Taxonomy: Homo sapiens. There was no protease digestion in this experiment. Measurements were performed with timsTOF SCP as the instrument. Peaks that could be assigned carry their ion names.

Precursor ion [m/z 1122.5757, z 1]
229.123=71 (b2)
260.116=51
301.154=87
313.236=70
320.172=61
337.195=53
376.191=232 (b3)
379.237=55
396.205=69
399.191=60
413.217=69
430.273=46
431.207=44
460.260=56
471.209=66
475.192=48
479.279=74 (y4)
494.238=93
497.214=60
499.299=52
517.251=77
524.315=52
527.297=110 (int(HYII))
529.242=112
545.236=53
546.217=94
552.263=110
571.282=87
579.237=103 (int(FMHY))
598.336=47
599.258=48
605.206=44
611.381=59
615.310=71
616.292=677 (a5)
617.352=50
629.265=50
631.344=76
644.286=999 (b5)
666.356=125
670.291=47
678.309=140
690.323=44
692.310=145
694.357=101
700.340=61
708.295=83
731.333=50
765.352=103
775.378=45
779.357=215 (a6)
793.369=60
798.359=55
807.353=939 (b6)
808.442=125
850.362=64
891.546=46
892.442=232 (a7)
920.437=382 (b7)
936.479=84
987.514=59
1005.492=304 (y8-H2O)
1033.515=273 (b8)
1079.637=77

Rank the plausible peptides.
VEFMHYIIA, probability 0.99

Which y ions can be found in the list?
y4.

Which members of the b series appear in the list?
b2, b3, b5, b6, b7 and b8.

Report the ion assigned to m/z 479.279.
That's y4 at m/z 479.279, in other words the last 4 residues (YIIA), charge 1+.

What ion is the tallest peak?
m/z: 644.286 | Ion: b5 | Description: the first 5 residues (VEFMH), charge 1+